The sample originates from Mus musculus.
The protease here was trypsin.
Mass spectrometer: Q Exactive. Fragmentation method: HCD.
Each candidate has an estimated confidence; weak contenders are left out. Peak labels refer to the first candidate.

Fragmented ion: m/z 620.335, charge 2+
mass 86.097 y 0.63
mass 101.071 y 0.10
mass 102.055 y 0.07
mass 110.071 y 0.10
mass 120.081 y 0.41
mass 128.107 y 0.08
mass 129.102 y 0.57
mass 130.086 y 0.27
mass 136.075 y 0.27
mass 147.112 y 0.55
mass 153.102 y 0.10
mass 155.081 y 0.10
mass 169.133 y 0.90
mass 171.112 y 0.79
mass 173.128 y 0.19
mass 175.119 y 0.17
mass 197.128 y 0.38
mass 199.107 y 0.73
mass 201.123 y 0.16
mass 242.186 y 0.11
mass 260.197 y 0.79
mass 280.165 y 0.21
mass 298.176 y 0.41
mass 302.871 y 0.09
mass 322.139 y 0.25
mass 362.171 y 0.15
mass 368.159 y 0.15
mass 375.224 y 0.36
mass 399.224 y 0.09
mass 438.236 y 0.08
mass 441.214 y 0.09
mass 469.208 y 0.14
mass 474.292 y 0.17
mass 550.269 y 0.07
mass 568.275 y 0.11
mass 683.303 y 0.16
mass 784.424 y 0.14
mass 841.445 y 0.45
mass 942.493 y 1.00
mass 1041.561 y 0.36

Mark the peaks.
m/z 86.097: immonium L/I
m/z 120.081: immonium F
m/z 129.102: y1-H2O
m/z 130.086: y1-NH3
m/z 136.075: immonium Y
m/z 147.112: y1
m/z 169.133: int PV-CO
m/z 171.112: a2
m/z 173.128: int VT-CO
m/z 197.128: int PV
m/z 199.107: b2
m/z 201.123: int VT
m/z 242.186: y2-H2O
m/z 260.197: y2
m/z 280.165: b3-H2O
m/z 298.176: b3
m/z 322.139: int TGY
m/z 362.171: int FVD
m/z 368.159: int GYF
m/z 375.224: y3
m/z 399.224: b4
m/z 438.236: b5-H2O
m/z 469.208: int TGYF
m/z 474.292: y4
m/z 784.424: y6
m/z 841.445: y7
m/z 942.493: y8
m/z 1041.561: y9

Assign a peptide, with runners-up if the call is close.
  TPVTGYFVDLK (prob. 99%)

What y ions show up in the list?
y1, y2, y3, y4, y6, y7, y8 and y9.

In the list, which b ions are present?
b2, b3 and b4.

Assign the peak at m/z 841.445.
Peak at m/z 841.445, assigned y7: the last 7 residues (GYFVDLK), charge 1+.

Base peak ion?
The peak at m/z 942.493 belongs to y8, i.e. the last 8 residues (TGYFVDLK), charge 1+.